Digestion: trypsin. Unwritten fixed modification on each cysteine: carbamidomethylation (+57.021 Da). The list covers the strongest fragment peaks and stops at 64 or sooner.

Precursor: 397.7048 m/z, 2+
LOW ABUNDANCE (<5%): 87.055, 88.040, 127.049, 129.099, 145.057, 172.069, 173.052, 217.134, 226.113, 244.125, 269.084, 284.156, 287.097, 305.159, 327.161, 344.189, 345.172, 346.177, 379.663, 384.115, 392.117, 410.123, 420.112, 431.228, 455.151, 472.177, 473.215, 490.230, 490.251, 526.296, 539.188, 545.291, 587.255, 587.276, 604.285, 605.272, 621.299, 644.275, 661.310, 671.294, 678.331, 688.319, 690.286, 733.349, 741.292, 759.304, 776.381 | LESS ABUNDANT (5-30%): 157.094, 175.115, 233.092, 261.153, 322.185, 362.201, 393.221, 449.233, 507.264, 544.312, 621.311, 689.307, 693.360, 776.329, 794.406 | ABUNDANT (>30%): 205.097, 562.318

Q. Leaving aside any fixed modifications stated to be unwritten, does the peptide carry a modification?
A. The answer is no.

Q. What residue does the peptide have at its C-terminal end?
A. Lysine (K)

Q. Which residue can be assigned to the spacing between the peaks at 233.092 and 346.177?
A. Peak-to-peak difference 113.085; matches leucine or isoleucine (L/I), residue mass 113.084.

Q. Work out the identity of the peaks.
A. 261.153 -> y(2) +NK | 362.201 -> y(3) +T | 449.233 -> y(4) +S | 562.318 -> y(5) +L | 693.360 -> y(6) +M | 233.092 -> b(2) +TM | 346.177 -> b(3) +L | 244.125 -> y(2)-NH3 | 344.189 -> y(3)-H2O | 345.172 -> y(3)-NH3 | 431.228 -> y(4)-H2O | 544.312 -> y(5)-H2O | 545.291 -> y(5)-NH3 | 205.097 -> a(2) | 794.406 -> parent | 87.055 -> imm. N

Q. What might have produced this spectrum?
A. TMLSTNK, 99%